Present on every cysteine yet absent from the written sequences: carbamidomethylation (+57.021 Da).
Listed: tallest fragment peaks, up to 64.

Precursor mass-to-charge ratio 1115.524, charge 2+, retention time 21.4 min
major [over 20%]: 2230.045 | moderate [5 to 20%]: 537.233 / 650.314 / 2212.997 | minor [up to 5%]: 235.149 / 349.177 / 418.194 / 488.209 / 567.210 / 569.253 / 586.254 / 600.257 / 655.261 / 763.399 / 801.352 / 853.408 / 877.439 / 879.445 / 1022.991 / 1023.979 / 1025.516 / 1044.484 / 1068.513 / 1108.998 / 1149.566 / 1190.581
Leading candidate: ANQGSQSQELYFNIIGMDSK (0.90)
Monoisotopic mass: 2229.0372 Da | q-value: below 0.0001 | Observed mass: 2229.033 Da | Residues whose order the peaks leave open: A1-N2, Q3-Q6, S7-Q8, E9-F12, G16-M17, D18-K20
Assigned peaks:
349.177: y3
537.233: y5
650.314: y6
763.399: y7
877.439: y8
1022.991: y18++
586.254: b6
801.352: b8
2230.045: precursor

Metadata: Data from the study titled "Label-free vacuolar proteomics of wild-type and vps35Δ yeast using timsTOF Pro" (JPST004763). Derived from Saccharomyces cerevisiae. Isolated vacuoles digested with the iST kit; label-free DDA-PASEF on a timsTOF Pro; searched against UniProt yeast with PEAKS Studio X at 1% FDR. Conditions of this sample: strain: BY4741; material: isolated vacuoles; genotype: vps35 deletion; time: stationary phase. The proteins had been digested by trypsin. MS/MS acquired on timsTOF Pro.